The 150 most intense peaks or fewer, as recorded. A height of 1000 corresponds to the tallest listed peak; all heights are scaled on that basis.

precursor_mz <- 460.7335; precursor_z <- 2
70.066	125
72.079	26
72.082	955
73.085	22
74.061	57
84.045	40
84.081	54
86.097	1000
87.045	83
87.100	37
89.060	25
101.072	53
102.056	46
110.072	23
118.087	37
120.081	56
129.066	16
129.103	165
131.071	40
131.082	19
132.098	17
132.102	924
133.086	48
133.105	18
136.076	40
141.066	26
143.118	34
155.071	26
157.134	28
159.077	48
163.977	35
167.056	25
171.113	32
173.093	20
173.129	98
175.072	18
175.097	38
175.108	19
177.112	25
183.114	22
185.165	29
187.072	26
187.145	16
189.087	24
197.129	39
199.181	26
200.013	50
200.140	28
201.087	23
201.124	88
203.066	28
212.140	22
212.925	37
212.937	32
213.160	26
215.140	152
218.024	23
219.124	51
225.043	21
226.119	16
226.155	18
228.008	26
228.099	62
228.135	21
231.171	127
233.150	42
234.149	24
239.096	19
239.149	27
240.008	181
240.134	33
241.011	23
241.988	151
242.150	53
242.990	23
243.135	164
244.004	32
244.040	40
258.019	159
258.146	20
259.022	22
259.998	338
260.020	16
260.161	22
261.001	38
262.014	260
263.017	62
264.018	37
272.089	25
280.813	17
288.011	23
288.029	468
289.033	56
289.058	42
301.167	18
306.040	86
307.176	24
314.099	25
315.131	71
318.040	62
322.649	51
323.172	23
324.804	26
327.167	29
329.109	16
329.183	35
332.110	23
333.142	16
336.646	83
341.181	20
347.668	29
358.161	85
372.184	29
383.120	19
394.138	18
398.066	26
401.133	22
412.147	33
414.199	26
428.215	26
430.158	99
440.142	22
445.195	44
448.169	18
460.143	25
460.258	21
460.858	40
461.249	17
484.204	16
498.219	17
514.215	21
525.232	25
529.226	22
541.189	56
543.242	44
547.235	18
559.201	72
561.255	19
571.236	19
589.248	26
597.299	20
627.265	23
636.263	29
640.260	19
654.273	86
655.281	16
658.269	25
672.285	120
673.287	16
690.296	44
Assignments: y1+ = 132.102, y2+ = 231.171, b2+ = 243.135, b3+ = 358.161, b4+ = 445.195, b6+ = 589.248, b7+ = 690.296, y2-H2O+ = 213.160, b5-H2O+ = 514.215, b6-H2O+ = 571.236, b7-H2O+ = 672.285, a2+ = 215.140, a6+ = 561.255, int. GT-CO = 131.082, int. GT-H2O = 141.066, int. GT = 159.077, int. TV-CO = 173.129, int. SS = 175.072, int. TV-H2O = 183.114, int. TV = 201.124, int. DS = 203.066, int. GTV-H2O = 240.134, int. GTV = 258.146, int. EDS-H2O = 314.099, int. EDS = 332.110, int. SSGT = 333.142, imm V = 72.082, imm T = 74.061, imm E-H2O = 84.045, imm L/I = 86.097, imm E = 102.056, imm V isotope = 73.085, imm L/I isotope = 87.100, y1+ isotope = 133.105, b7-H2O+ isotope = 673.287
First choice: LEDSSGTVL
Confidence: 99%
Elemental formula: C38H65N9O17
Theoretical neutral mass: 919.4498 Da
Precursor mass error: +2.8 ppm
Matched intensity: 45%
Cleavages seen: 6 of 8
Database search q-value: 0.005
Species: Homo sapiens
Measured neutral mass: 919.452 Da
Order taken from the database: L1-E2, S5-G6

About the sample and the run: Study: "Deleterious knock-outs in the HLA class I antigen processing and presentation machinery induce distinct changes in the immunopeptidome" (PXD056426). Species sampled: Homo sapiens. Sample conditions: strain: HAP1; material: cultured cells; extract: HLA class I immunopeptides (W6/32 immunoprecipitation). Keep in mind that nobody digested this sample with a protease before measuring it. Tandem mass spectra were obtained on Q Exactive HF by means of HCD fragmentation.